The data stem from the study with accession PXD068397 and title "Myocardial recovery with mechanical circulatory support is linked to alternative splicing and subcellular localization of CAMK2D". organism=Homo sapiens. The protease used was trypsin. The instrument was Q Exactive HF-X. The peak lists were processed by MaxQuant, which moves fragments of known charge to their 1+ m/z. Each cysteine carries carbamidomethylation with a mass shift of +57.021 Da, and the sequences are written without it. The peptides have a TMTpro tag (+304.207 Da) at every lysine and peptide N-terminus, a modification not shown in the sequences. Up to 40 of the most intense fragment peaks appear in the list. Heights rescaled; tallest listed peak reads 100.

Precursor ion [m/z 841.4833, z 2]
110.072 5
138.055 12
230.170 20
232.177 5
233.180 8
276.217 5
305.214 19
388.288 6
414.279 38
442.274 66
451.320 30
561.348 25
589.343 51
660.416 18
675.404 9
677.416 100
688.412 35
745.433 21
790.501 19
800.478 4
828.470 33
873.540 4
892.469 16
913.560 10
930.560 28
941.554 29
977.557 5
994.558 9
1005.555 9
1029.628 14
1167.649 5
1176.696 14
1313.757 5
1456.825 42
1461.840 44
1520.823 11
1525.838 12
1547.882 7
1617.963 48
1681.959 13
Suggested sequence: HFVGM[Oxidation]LPEK (99%)
Chemical formula: C65[13C]14H126N14[15N]4O19S | Theoretical neutral mass: 1680.9518 Da | Share of listed intensity explained: 71% | Backbone bonds with an ion: 7 of 8 | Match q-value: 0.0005 | Organism: Homo sapiens | Precursor neutral mass: 1680.952 Da | Residues the ladder does not order: P7-E8
Fragment matches: 451.320 y1, 677.416 y3, 790.501 y4, 994.558 y6, 442.274 b1, 589.343 b2, 688.412 b3, 745.433 b4, 892.469 b5, 1005.555 b6, 873.540 y5-CH4SO, 930.560 y6-CH4SO, 1029.628 y7-CH4SO, 1176.696 y8-CH4SO, 828.470 b5-CH4SO, 941.554 b6-CH4SO, 1167.649 b8-CH4SO, 414.279 a1, 561.348 a2, 660.416 a3, 977.557 a6, 1681.959 precursor, 110.072 imm H, 305.214 whole tag